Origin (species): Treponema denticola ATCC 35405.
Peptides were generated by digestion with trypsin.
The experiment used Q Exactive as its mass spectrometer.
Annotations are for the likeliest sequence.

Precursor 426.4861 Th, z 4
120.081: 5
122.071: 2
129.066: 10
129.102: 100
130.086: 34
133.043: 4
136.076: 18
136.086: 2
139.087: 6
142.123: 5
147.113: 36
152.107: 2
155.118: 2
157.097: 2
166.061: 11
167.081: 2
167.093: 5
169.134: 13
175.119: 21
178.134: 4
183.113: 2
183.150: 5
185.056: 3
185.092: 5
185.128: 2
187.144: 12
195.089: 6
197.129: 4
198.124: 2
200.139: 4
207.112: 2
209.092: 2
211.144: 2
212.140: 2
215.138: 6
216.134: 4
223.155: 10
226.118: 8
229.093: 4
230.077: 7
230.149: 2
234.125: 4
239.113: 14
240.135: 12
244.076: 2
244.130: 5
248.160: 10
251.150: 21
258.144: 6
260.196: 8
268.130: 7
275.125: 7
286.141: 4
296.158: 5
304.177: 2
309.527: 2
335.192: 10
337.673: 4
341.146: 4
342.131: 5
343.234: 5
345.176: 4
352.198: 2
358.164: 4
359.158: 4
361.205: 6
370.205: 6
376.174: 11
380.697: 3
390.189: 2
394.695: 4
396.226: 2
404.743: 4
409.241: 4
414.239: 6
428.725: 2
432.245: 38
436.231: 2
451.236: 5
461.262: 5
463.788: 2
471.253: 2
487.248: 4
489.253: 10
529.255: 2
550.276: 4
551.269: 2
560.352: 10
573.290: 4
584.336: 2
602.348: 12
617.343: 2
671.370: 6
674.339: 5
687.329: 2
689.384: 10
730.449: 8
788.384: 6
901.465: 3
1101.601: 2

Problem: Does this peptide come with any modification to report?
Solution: Modifications to report: none.

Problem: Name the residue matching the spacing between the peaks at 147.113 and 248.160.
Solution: Gap: 101.047 | Match: threonine (T) | Residue mass: 101.048

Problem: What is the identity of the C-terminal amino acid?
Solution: K, lysine.

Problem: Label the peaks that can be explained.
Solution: [(147.113, "y1+ +K"), (248.160, "y2+ +T"), (335.192, "y3+ +S"), (432.245, "y4+ +P"), (689.384, "y6+ +EK"), (215.138, "b2+ +IT"), (352.198, "b3+ +H"), (489.253, "b4+ +H"), (901.465, "b8+"), (451.236, "b8++"), (129.102, "y1-H2O+"), (130.086, "y1-NH3+"), (230.149, "y2-H2O+"), (414.239, "y4-H2O+"), (671.370, "y6-H2O+"), (197.129, "b2-H2O+"), (584.336, "b5-H2O+"), (187.144, "a2+"), (461.262, "a4+"), (268.130, "int PST-H2O"), (286.141, "int PST"), (358.164, "int THH-H2O"), (376.174, "int THH"), (436.231, "int HLAN")]

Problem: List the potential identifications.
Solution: ITHHLANNIEKPSTK, probability 99%